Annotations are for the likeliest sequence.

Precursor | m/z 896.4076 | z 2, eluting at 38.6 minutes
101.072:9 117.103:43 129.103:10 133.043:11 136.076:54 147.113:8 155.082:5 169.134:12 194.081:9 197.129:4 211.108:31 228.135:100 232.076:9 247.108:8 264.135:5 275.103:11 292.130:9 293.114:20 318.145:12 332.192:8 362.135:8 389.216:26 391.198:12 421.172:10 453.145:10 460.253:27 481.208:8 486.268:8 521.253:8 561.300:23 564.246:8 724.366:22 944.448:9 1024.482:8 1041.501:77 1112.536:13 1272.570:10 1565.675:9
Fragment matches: [(101.072, "imm(Q)"), (129.103, "y1-H2O"), (133.043, "imm(C(cam))"), (136.076, "imm(Y)"), (147.113, "y1"), (155.082, "int PG"), (211.108, "b2-NH3"), (228.135, "b2"), (232.076, "int C(cam)A"), (264.135, "int QY-CO"), (275.103, "int YE-H2O"), (292.130, "int QY"), (293.114, "int YE"), (318.145, "int PGY"), (332.192, "y3"), (389.216, "y4"), (391.198, "b3"), (421.172, "int QYE"), (453.145, "int YEC(cam)"), (460.253, "y5"), (481.208, "int PGYY"), (521.253, "y10++"), (561.300, "y6"), (724.366, "y7"), (944.448, "y9"), (1024.482, "y10-NH3"), (1041.501, "y10"), (1112.536, "y11"), (1272.570, "y12")]
Best candidate: VQYEC(cam)APGYYTAGGQK
ID confidence: 99%
Molecular formula: C79H114N20O26S | Calculated monoisotopic mass: 1790.7934 Da | Share of listed intensity explained: 84% | Cleavages seen: 12 of 15 | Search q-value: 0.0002 | Organism: Equus caballus | Observed mass: 1790.801 Da | Residues the ladder does not order: V1-Q2, G8-Y9, G14-Q15

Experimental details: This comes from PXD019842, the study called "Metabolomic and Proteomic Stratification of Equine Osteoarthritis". Biological source: Equus caballus. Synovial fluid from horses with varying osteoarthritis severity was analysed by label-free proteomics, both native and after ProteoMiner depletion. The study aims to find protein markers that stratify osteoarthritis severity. Conditions of this sample: material: synovial fluid; extract: ProteoMiner depleted. Enzyme used for proteolysis: trypsin. Acquisition instrument: Q Exactive.